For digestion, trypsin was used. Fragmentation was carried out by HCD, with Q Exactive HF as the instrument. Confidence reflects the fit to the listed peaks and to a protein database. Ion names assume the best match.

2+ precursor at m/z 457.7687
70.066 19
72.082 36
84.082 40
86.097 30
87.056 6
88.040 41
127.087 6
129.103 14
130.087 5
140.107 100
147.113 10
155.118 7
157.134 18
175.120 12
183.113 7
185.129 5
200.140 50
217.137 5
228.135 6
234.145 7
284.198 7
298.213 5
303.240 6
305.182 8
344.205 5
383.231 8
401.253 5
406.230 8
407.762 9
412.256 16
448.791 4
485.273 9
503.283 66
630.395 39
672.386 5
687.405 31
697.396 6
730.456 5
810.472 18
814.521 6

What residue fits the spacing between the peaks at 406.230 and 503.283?
Measured gap 97.053 versus residue mass 97.053: a match to proline (P).

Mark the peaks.
imm P	70.07
imm K-NH3	84.08
imm L/I	86.10
a1+	87.06
y1-H2O+	129.10
y1-NH3+	130.09
y1+	147.11
a2+	200.14
b2+	228.14
y2+	234.15
y3+	305.18
y6++	344.21
K[Propionyl]PT internal	383.23
y4+	406.23
b3+	412.26
y5-H2O+	485.27
y5+	503.28
y6+	687.41

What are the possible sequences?
NLK[Propionyl]PTASK
Confidence: 0.90
Runners-up: none found

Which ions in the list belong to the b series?
b2 and b3.